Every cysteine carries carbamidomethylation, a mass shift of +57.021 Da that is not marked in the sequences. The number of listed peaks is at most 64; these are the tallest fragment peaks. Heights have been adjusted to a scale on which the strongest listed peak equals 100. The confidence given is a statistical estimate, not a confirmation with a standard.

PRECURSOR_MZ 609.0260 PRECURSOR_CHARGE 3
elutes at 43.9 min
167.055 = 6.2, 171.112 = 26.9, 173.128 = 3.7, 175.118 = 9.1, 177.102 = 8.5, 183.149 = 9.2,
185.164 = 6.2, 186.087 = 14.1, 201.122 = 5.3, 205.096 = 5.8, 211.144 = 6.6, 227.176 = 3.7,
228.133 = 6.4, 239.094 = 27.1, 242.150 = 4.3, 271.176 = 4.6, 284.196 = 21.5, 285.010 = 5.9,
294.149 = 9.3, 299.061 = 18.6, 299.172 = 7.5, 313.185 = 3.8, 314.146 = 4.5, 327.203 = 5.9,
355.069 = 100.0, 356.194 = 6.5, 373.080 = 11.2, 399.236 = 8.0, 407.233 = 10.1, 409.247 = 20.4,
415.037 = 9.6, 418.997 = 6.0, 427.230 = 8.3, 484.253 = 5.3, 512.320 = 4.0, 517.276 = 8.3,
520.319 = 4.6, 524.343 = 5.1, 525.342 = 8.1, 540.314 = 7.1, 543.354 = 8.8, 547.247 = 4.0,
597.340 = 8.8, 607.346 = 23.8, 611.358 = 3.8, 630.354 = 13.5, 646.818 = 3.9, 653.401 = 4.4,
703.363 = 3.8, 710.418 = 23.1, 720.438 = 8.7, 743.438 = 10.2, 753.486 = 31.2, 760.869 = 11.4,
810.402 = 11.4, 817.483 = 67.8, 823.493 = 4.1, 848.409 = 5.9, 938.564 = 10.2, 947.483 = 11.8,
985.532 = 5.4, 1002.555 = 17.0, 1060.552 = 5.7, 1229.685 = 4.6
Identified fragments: 294.149: y2 +M[Oxidation]K, 407.233: y3 +L, 520.319: y4 +L, 607.346: y5 +S, 720.438: y6 +L, 817.483: y7 +P, 409.247: y7++, 1002.555: y9 +GQ, 1229.685: y12 +GGI, 171.112: b2 +VA, 284.196: b3 +I, 525.342: b6 +LGA, 653.401: b8 +AG, 710.418: b9 +G, 823.493: b10 +I, 753.486: y7-CH4SO, 938.564: y9-CH4SO, 985.532: y9-NH3, 186.087: int AGG, 228.133: int GGI, 242.150: int LGA, 299.172: int IGQ, 313.185: int LGAA, 356.194: int GIGQ, 524.343: int PLSLL
Likeliest peptide: VAILGAAGGIGQPLSLLM[Oxidation]K (prob. 0.99)
Formula: C82H145N21O23S
Mass error: +1.0 ppm
Observed mass: 1824.056 Da
Order not fixed by the main ion series: V1-A2, L4-A6, G11-Q12, M18-K19

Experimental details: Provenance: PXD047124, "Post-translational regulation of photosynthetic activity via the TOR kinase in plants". Species of origin: Nicotiana benthamiana. Experimental condition: material: leaf; treatment: biotin labelling; time: 30 min; extract: streptavidin enrichment of biotinylated proteins. The digestion used trypsin. Run on Q Exactive, fragmented with HCD.